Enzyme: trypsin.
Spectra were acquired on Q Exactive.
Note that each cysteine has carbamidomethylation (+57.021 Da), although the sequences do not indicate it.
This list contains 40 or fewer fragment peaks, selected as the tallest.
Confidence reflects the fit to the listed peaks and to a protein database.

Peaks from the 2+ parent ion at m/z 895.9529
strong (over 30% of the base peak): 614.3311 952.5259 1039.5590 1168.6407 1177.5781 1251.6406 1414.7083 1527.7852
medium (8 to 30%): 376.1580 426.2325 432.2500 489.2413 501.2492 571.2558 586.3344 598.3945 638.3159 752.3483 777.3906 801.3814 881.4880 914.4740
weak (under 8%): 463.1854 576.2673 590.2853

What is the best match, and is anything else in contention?
KGEWLPGLASPDYLTGS
Posterior probability: 99%

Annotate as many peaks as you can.
1039.5590 [b10], 1251.6406 [b12], 1414.7083 [b13], 614.3311 [b5], 1527.7852 [b14], 952.5259 [b9], 1177.5781 [y12], 881.4880 [b8], 586.3344 [a5], 752.3483 [y7], 426.2325 [int(PGLAS)], 501.2492 [b4], 590.2853 [int(PDYLT)], 463.1854 [int(SPDY)]

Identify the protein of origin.
Chlorophyll a-b binding protein 4, chloroplastic (LHCA4, P27521), residues 54 to 70.

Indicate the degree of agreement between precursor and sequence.
The theoretical value, m/z 895.9516, yields a relative error of +1.4 ppm.